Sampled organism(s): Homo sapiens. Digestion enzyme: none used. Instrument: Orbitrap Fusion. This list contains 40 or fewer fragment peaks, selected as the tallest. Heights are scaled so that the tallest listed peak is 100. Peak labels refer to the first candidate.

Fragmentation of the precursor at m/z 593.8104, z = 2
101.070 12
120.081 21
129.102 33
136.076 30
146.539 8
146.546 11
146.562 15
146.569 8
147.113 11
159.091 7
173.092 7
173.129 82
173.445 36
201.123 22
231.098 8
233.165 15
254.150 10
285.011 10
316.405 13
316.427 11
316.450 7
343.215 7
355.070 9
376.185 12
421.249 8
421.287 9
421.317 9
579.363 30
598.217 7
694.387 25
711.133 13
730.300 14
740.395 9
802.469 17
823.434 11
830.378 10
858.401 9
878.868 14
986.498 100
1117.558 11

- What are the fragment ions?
  129.102 is y1-18, 136.076 is imm Y, 147.113 is y1, 173.129 is a2, 201.123 is b2, 579.363 is y4, 694.387 is y5, 823.434 is y6, 986.498 is y7

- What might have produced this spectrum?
  TVYEDLRYK (99%)

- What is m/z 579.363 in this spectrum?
  That's y4 at m/z 579.363, in other words the last 4 residues (LRYK), charge 1+.

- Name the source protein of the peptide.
  Ubiquitin-conjugating enzyme E2 C (UBE2C, O00762), residues 72 to 80.

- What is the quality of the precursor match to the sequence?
  The computed m/z is 593.8088; the error is therefore +2.7 ppm.

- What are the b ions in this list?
  b2.